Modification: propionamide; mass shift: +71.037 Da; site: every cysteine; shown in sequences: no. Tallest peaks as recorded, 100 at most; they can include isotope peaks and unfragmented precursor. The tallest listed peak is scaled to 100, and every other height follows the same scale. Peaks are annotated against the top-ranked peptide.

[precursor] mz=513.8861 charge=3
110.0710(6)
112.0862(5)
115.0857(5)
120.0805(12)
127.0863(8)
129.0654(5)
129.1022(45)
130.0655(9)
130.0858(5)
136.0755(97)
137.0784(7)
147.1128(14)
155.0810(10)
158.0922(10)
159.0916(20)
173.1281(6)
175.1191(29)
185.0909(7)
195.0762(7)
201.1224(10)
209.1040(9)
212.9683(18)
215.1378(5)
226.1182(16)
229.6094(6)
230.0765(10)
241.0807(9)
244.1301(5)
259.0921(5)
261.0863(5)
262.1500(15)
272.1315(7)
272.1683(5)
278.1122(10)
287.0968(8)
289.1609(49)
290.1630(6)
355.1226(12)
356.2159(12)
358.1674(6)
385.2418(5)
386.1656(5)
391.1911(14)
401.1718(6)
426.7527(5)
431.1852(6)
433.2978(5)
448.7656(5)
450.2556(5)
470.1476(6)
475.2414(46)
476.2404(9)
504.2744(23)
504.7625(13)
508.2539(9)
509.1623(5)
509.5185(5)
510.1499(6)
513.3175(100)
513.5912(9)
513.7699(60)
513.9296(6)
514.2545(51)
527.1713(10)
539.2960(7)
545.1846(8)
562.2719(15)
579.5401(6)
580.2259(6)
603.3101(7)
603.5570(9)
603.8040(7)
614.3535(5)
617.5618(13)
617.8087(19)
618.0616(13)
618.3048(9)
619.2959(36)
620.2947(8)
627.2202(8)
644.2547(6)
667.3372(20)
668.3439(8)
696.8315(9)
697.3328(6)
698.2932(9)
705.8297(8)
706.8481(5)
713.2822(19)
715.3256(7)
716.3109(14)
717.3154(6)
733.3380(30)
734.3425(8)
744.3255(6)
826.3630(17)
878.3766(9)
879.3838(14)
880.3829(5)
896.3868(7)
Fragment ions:
175.1191: y1 +R
289.1609: y3 +GG
475.2414: y4 +W
562.2719: y5 +S
619.2959: y6 +G
733.3380: y7 +N
259.0921: b2 +EE
545.1846: b5 +NDG
644.2547: b6 +V
158.0922: y1-NH3
272.1315: y3-NH3
229.6094: y4-NH3²⁺
715.3256: y7-H2O
716.3109: y7-NH3
358.1674: y7-H2O²⁺
879.3838: y8-NH3
241.0807: b2-H2O
355.1226: b3-H2O
470.1476: b4-H2O
527.1713: b5-H2O
627.2202: b6-NH3
230.0765: int(ND)
278.1122: int(YN)
287.0968: int(NDG)
386.1656: int(NDGV)
112.0862: immonium R-NH3
136.0755: immonium Y
159.0916: immonium W
137.0784: immonium Y iso1
290.1630: y3 iso1
476.2404: y4 iso1
620.2947: y6 iso1
717.3154: y7-NH3 iso1
734.3425: y7 iso1
880.3829: y8-NH3 iso1
Proposed sequence: EENDGVYNGSWGGR
How sure: 99%
Mods: none | Chemical formula: C64H90N20O25 | Calculated mass: 1538.6386 Da | Intensity explained: 40% | Cleavages seen: 9 of 13 | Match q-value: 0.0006 | Protein: Alpha-aminoadipic semialdehyde dehydrogenase (ALDH7A1, Q2KJC9) | Residues: 49-62 | Organism: Bos taurus

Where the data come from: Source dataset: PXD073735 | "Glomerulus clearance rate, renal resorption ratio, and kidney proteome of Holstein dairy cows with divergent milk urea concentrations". The sample was sourced from Bos taurus. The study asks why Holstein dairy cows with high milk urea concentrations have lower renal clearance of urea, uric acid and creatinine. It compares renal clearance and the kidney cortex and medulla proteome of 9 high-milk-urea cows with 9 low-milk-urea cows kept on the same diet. Conditions of this sample: strain: German Holstein; material: kidney cortex and medulla; medium: total mixed ration, 15% crude protein. Proteolysis was carried out with trypsin. Instrument = Q Exactive HF.